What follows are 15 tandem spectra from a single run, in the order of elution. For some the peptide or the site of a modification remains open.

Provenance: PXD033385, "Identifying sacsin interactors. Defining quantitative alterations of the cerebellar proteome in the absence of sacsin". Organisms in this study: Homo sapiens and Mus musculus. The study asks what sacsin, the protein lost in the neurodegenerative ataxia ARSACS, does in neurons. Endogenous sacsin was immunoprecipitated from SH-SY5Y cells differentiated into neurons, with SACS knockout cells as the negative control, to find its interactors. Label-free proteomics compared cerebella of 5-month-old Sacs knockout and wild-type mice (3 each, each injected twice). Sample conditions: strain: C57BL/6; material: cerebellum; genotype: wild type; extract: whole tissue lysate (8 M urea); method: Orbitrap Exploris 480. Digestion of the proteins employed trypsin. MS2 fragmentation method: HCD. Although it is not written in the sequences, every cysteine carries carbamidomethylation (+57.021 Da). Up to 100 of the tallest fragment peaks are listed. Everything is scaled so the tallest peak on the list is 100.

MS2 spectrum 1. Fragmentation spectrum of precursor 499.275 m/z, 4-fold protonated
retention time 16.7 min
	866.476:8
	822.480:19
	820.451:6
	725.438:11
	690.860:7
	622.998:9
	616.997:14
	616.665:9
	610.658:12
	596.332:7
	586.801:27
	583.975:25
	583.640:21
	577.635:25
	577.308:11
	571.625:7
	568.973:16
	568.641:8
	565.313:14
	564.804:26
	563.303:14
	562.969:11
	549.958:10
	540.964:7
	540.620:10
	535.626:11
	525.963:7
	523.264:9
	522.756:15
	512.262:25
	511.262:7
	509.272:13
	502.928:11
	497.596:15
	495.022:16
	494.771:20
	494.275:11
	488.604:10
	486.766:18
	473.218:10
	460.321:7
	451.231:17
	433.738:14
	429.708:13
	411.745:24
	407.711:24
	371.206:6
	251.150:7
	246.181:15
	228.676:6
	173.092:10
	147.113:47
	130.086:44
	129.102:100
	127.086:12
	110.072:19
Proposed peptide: no confident match

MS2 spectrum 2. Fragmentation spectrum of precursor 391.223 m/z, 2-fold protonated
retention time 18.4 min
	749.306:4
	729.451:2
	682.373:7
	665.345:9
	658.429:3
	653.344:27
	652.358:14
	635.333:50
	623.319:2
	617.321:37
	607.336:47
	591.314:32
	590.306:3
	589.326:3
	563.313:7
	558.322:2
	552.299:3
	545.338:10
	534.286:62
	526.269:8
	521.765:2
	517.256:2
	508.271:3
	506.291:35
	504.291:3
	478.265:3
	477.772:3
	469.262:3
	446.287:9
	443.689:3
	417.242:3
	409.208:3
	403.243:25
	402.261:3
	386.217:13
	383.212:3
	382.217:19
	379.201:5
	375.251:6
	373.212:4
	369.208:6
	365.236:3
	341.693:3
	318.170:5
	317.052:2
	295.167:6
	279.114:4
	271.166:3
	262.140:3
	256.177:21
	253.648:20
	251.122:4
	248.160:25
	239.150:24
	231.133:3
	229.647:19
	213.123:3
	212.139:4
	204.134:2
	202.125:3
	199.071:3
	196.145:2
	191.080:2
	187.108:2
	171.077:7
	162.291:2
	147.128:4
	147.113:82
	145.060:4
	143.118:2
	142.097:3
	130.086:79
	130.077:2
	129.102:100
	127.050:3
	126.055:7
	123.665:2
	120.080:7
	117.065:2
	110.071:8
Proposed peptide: none found

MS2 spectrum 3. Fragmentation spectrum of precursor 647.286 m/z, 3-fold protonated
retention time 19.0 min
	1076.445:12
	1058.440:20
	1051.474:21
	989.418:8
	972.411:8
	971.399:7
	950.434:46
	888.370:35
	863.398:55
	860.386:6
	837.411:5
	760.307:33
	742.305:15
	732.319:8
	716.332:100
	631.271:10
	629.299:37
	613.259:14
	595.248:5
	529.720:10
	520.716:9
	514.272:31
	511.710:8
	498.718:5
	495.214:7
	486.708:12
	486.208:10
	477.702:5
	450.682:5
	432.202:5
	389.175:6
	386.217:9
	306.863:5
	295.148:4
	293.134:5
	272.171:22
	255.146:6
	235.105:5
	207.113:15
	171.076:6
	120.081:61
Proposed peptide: unassigned

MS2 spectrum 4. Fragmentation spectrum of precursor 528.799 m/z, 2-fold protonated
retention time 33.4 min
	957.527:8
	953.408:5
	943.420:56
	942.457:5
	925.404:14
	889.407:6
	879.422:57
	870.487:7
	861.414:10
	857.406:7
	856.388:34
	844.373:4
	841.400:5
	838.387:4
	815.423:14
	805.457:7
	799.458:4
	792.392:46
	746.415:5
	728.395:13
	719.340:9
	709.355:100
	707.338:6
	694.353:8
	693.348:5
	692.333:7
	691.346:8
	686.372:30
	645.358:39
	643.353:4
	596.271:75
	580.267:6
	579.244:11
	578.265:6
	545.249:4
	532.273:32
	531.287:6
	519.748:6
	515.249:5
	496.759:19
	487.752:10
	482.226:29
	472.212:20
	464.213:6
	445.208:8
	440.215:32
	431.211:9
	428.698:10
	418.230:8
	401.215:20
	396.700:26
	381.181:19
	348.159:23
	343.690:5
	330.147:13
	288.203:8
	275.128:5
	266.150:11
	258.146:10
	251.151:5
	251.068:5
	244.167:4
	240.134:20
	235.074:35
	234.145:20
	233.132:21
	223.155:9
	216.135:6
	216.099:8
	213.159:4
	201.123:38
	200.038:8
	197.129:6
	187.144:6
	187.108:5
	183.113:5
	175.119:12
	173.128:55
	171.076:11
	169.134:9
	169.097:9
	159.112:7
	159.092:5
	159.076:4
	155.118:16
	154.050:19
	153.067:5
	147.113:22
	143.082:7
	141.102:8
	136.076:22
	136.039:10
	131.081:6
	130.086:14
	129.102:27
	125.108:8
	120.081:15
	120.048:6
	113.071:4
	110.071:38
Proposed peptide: VSALPVVDEK
Estimated confidence: 0.70
Peak assignments: 129.10: y1-H2O+, 130.09: y1-NH3+, 147.11: y1+, 159.11: a2+, 169.10: b2-H2O+, 187.11: b2+, 240.13: b3-H2O+, 258.15: b3+, 343.69: y6++, 686.37: y6+, 799.46: y7+, 870.49: y8+, 957.53: y9+
Probable second peptide in the scan: LSM[Oxidation]INTM[Oxidation]SK/2 at m/z 528.76, with 201.12: b2+, 234.15: y2+, 348.16: b3+, 381.18: y3+, 482.23: y4+, 596.27: y5+, 709.36: y6+, 856.39: y7+, 943.42: y8+

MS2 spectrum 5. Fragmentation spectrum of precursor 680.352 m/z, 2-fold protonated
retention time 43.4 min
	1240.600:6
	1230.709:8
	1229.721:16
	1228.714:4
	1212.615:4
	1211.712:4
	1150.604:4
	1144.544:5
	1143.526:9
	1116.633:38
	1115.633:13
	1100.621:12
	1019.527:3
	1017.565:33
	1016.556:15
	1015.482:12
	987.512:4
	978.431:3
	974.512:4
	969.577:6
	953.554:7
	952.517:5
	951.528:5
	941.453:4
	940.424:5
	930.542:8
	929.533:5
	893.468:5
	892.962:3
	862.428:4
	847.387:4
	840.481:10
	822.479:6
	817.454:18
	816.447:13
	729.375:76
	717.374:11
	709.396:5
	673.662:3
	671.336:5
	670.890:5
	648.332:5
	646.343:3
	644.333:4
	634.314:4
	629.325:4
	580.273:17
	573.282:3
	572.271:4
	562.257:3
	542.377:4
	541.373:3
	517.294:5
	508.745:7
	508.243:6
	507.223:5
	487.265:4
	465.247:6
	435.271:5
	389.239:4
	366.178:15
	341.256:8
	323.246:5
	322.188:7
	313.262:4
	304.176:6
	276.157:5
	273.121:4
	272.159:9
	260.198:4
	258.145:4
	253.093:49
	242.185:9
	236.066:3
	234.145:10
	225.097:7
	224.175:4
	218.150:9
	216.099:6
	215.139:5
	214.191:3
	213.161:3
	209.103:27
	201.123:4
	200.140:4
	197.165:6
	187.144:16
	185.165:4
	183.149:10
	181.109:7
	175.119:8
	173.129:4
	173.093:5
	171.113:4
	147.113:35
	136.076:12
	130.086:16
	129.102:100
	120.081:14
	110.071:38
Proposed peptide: unidentified
Several fragments fit a peptide of similar m/z: DHIVDPRDNILIECEAK/3 at m/z 679.67, with 147.11: y1+, 218.15: y2+, 253.09: b2+, 366.18: b3+, 465.25: b4+, 507.22: y4+, 580.27: b5+, 862.43: y7+

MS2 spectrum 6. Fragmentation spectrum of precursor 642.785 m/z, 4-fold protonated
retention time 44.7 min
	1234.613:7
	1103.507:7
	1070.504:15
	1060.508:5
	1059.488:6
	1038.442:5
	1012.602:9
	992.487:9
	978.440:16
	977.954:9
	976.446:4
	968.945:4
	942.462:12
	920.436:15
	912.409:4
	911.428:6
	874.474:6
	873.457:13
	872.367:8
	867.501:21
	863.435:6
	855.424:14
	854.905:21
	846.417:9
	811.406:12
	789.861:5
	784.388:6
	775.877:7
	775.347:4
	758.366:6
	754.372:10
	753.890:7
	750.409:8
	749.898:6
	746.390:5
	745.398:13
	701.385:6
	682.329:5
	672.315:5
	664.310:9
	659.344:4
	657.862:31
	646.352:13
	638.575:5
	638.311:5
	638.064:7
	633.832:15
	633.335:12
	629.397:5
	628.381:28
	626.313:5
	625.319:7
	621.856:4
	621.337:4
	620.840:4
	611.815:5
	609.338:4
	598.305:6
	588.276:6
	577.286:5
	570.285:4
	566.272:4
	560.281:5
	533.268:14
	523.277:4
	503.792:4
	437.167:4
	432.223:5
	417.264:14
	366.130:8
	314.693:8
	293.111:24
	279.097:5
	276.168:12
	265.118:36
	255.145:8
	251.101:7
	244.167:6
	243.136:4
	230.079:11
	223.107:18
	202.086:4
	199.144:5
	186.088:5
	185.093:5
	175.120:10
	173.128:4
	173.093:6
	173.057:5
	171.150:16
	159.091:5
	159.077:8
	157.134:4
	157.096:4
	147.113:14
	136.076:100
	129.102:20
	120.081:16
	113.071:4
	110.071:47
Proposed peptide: YEASYDMSDSGKLESLQHHEEL
Estimated confidence: 0.90
Peak assignments: 110.07: imm H, 136.08: imm Y, 243.14: y2-H2O+, 265.12: a2+, 293.11: b2+, 366.13: int. SYD, 437.17: int. ASYD, 570.29: y15+++, 664.31: y5+, 753.89: y13++, 775.35: y6-NH3+, 811.41: y14++, 846.42: y15-NH3++, 854.91: y15++, 911.43: y16-H2O++, 920.44: y16++, 968.95: y17-H2O++, 977.95: y17++, 992.49: y8+, 1059.49: y18++, 1103.51: y9-H2O+, 1234.61: y10+

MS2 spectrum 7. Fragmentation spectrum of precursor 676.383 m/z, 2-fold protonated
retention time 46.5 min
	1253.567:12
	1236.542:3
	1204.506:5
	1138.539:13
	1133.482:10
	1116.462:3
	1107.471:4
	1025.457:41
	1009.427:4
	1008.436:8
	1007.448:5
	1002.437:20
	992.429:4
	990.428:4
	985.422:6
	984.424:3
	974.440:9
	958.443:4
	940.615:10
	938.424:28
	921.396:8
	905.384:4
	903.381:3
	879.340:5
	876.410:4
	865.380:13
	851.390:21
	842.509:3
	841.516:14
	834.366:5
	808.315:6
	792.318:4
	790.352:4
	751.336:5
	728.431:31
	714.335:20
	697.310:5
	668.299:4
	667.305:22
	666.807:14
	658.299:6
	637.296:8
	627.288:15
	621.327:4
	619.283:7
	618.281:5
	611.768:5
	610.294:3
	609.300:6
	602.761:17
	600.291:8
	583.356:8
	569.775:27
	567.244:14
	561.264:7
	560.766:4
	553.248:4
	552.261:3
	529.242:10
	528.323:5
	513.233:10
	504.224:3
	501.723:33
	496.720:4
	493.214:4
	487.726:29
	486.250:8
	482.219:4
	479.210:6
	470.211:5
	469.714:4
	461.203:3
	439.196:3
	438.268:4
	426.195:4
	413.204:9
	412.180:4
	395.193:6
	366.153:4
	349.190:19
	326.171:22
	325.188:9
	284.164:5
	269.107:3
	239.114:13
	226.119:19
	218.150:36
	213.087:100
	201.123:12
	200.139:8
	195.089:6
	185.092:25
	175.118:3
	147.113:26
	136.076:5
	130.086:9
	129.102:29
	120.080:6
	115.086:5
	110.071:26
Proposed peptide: none found

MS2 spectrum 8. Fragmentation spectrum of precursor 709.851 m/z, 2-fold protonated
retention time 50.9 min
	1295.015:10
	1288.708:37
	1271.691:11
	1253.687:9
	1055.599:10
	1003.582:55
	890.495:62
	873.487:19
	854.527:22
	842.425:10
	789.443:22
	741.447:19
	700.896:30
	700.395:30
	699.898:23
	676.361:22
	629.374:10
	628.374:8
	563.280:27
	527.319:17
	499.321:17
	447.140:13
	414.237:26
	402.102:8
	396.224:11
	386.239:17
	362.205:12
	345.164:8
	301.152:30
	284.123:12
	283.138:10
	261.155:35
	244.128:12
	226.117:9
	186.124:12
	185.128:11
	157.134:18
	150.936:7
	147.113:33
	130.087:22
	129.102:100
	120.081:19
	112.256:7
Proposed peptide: none found
Several fragments fit a peptide of similar m/z: KGDILTLLNSTNK/2 at m/z 708.90, with 147.11: y1+, 186.12: b2+, 261.16: y2+, 301.15: b3+, 362.21: y3+, 414.24: b4+, 527.32: b5+, 563.28: y5+, 676.36: y6+, 741.45: b7+, 789.44: y7+, 890.50: y8+, 1003.58: y9+, 1288.71: y12+

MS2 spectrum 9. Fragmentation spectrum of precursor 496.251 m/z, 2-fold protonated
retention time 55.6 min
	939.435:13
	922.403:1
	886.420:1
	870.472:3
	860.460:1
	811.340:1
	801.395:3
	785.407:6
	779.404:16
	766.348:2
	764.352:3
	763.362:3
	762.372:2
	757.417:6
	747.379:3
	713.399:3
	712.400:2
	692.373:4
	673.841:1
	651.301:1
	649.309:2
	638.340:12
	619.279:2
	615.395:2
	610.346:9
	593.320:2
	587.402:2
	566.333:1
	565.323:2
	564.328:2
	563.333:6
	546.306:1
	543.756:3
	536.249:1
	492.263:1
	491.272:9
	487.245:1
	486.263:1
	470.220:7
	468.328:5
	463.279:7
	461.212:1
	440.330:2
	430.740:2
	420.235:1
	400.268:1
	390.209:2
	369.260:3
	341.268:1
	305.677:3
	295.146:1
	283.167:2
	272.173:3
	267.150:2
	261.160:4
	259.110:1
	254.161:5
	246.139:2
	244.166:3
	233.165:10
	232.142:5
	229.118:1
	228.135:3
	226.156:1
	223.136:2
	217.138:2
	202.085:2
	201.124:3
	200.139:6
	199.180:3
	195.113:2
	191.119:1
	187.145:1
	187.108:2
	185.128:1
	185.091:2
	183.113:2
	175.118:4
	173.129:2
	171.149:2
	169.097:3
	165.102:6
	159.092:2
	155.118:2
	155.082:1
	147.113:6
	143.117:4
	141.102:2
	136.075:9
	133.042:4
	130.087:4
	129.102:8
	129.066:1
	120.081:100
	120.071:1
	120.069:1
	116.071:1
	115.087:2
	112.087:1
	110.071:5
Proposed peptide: unassigned

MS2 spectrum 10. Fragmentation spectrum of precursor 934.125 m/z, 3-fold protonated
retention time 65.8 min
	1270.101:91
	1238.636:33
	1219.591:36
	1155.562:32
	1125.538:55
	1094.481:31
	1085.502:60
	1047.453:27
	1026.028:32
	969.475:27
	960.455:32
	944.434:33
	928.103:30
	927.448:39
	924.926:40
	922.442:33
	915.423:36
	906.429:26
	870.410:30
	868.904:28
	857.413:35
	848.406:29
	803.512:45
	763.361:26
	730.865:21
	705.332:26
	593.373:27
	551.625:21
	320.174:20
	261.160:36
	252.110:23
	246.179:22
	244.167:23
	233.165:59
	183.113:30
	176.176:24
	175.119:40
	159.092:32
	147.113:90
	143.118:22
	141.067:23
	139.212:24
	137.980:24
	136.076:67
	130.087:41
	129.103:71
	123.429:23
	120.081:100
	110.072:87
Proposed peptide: unassigned

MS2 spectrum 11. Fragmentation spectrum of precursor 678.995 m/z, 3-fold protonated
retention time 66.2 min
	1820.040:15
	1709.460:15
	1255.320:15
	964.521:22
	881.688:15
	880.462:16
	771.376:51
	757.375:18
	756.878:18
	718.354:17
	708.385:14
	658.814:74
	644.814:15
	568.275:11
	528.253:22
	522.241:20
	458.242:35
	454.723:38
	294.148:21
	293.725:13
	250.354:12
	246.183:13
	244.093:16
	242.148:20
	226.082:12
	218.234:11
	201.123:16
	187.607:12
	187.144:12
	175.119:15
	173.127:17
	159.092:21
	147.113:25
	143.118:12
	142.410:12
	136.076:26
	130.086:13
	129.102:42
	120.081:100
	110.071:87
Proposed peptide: unknown

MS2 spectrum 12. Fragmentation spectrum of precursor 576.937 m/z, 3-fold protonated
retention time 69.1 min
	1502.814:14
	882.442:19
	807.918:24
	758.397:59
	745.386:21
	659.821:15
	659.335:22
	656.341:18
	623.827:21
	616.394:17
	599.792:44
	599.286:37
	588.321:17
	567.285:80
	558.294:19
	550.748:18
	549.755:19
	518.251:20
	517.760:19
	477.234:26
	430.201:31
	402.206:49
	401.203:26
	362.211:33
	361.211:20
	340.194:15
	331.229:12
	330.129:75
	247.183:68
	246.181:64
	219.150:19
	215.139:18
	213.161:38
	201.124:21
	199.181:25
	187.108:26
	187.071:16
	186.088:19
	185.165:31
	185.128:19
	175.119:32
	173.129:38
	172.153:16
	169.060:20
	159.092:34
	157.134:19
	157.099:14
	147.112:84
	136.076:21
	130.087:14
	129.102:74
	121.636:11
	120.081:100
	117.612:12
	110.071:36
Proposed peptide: not identified

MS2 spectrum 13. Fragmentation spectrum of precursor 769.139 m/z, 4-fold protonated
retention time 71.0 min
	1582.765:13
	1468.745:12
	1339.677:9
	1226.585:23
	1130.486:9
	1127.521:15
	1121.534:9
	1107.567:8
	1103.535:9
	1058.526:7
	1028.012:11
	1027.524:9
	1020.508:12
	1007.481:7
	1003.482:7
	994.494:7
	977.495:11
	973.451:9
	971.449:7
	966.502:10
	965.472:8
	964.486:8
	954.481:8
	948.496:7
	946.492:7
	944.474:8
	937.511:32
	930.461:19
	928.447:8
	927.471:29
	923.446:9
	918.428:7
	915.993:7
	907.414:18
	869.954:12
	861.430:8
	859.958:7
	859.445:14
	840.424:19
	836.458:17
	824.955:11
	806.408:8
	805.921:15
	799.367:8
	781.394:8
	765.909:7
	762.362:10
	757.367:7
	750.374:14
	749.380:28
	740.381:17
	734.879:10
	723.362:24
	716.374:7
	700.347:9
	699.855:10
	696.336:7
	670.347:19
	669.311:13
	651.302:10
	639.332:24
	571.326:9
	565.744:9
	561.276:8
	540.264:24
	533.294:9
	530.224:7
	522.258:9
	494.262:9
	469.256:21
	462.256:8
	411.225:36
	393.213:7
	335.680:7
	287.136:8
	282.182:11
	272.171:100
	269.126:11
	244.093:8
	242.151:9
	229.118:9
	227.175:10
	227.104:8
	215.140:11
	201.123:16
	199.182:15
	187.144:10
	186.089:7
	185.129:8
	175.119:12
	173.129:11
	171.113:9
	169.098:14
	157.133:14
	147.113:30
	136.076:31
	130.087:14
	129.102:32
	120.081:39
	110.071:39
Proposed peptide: INGDKTDYLTVDQLVSFLNEHQRDPR
Estimated confidence: 0.90
Peak assignments: 110.07: imm H, 120.08: imm F, 136.08: imm Y, 175.12: y1+, 272.17: y2+, 561.28: b10++, 699.86: y11++, 740.38: y12-H2O++, 749.38: y12++, 805.92: y13++, 861.43: y14-NH3++, 869.95: y14++, 907.41: b8+, 927.47: y15++, 930.46: y23+++, 1003.48: b9-NH3+, 1020.51: b9+, 1027.52: y17++, 1103.54: b10-H2O+, 1121.53: b10+

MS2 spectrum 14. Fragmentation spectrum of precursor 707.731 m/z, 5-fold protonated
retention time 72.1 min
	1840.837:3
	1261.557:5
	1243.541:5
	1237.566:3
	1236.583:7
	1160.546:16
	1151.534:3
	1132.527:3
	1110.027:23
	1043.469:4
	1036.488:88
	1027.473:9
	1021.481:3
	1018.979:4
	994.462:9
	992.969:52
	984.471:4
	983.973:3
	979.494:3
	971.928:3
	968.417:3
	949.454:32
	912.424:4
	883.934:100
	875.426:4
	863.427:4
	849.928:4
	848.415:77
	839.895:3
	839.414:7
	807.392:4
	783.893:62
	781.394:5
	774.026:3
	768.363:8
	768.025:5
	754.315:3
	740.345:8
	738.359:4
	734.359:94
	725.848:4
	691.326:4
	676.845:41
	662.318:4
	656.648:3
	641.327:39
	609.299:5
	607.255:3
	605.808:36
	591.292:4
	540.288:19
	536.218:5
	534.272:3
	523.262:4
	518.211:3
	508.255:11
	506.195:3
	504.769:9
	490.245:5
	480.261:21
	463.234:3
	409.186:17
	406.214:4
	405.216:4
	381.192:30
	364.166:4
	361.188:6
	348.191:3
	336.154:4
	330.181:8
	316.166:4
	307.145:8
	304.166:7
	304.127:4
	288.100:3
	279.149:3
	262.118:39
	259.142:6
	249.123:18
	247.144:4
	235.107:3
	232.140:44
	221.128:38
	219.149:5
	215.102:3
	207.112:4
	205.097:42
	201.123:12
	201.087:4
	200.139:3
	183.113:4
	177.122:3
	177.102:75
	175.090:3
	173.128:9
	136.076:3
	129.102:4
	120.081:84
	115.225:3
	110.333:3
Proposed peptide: not identified

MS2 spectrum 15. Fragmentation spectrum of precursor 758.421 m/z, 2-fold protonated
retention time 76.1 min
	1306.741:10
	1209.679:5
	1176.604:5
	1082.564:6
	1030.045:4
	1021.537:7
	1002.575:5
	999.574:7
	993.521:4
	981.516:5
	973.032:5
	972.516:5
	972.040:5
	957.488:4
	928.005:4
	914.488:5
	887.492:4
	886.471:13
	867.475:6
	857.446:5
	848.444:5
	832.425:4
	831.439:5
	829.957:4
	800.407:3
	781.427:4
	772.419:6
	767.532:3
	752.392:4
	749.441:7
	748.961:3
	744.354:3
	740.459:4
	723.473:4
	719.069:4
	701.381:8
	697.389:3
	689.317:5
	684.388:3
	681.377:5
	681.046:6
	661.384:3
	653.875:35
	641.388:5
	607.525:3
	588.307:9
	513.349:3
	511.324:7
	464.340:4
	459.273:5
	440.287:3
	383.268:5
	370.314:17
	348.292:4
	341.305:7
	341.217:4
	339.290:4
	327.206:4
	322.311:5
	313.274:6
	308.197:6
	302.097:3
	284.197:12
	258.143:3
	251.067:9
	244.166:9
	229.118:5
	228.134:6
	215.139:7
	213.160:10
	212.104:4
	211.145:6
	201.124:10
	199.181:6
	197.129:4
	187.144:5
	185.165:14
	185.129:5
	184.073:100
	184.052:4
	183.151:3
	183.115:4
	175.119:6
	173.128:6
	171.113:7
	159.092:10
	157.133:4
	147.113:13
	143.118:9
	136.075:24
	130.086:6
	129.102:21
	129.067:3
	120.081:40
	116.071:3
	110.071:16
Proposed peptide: not identified
Several fragments fit a peptide of similar m/z: IVAVIGAVVDVQFDEGLPPILNALEVQGR/4 at m/z 758.68, with 175.12: y1+, 213.16: b2+, 284.20: b3+, 383.27: b4+, 588.31: y5+, 723.47: b8+, 886.47: y8+, 1306.74: y12+